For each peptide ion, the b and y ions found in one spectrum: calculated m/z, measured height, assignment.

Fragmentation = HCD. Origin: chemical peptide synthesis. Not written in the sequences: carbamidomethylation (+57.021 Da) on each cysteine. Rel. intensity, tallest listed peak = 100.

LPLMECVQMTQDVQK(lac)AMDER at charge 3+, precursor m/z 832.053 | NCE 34
	175.119 48 [y1]
	211.144 24 [b2]
	304.162 100 [y2]
	324.228 16 [b3]
	411.195 5 [y6++]
	419.188 23 [y3]
	455.269 5 [b4]
	550.229 31 [y4]
	584.311 14 [b5]
	621.266 77 [y5]
	821.382 68 [y6]
	826.374 6 [y13++]
	949.441 79 [y7]
	972.965 13 [b16++]
	1048.509 40 [y8]
	1163.536 52 [y9]
	1203.557 9 [b10]
	1291.595 19 [y10]
	1392.642 12 [y11]
	1523.683 4 [y12]

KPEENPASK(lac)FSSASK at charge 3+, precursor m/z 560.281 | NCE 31
	147.113 27 [y1]
	226.155 4 [b2]
	234.145 8 [y2]
	299.645 6 [b5++]
	305.182 6 [y3]
	313.661 1 [y6++]
	348.172 16 [b6++]
	355.198 1 [b3]
	383.690 2 [b7++]
	392.214 11 [y4]
	413.719 5 [y7++]
	427.206 1 [b8++]
	457.235 7 [y8++]
	479.246 30 [y5]
	484.240 3 [b4]
	541.280 10 [y10++]
	598.283 100 [b5]
	626.314 42 [y6]
	687.830 1 [b12++]
	695.336 1 [b6]
	766.373 10 [b7]
	766.865 2 [b14++]
	826.430 17 [y7]
	853.405 7 [b8]
	913.463 56 [y8]
	984.500 4 [y9]
	1053.521 3 [b9]
	1081.552 1 [y10]
	1200.589 1 [b10]

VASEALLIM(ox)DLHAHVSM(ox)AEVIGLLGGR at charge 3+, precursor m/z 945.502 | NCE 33
	171.113 47 [b2]
	175.119 31 [y1]
	258.145 32 [b3]
	289.162 39 [y3]
	402.246 37 [y4]
	515.330 17 [y5]
	572.352 100 [y6]
	685.436 42 [y7]
	831.941 20 [y16++]
	945.996 15 [y18++]
	1172.623 98 [b11]
	1309.682 25 [b12]

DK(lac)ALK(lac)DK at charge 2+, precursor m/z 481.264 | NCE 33
	147.113 11 [y1]
	262.140 27 [y2]
	316.150 45 [b2]
	387.187 21 [b3]
	423.750 6 [y6++]
	462.256 51 [y3]
	500.271 7 [b4]
	575.340 41 [y4]
	646.377 100 [y5]
	846.493 1 [y6]

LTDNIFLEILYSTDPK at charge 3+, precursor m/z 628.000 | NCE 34
	147.113 6 [y1]
	215.139 9 [b2]
	244.166 100 [y2]
	330.166 1 [b3]
	359.193 4 [y3]
	444.209 9 [b4]
	460.240 5 [y4]
	547.272 26 [y5]
	557.293 16 [b5]
	704.361 10 [b6]
	710.336 49 [y6]
	817.445 5 [b7]
	823.420 25 [y7]
	936.504 9 [y8]
	946.488 16 [b8]
	1059.572 5 [b9]
	1065.546 6 [y9]
	1178.630 2 [y10]

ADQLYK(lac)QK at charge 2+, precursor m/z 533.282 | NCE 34
	147.113 57 [y1]
	187.071 41 [b2]
	275.171 31 [y2]
	315.130 36 [b3]
	428.214 10 [b4]
	440.250 10 [y6++]
	460.230 5 [b7++]
	475.287 57 [y3]
	638.351 100 [y4]
	751.435 53 [y5]
	879.493 9 [y6]
	994.520 8 [y7]

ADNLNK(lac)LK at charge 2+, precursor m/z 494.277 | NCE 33
	147.113 35 [y1]
	187.071 47 [b2]
	260.197 33 [y2]
	287.682 1 [y4++]
	301.114 36 [b3]
	344.224 1 [y5++]
	414.198 5 [b4]
	460.313 46 [y3]
	528.241 1 [b5]
	574.356 100 [y4]
	687.440 48 [y5]
	728.357 2 [b6]
	801.483 60 [y6]
	916.510 23 [y7]

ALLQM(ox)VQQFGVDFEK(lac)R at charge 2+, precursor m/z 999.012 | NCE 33
	175.119 62 [y1]
	185.128 32 [b2]
	298.213 13 [b3]
	375.235 35 [y2]
	426.271 13 [b4]
	504.278 29 [y3]
	573.307 21 [b5]
	651.346 69 [y4]
	672.375 8 [b6]
	766.373 46 [y5]
	865.441 20 [y6]
	922.463 100 [y7]
	1069.531 81 [y8]
	1075.560 8 [b9]
	1197.590 47 [y9]
	1325.648 65 [y10]
	1424.717 49 [y11]
	1571.752 11 [y12]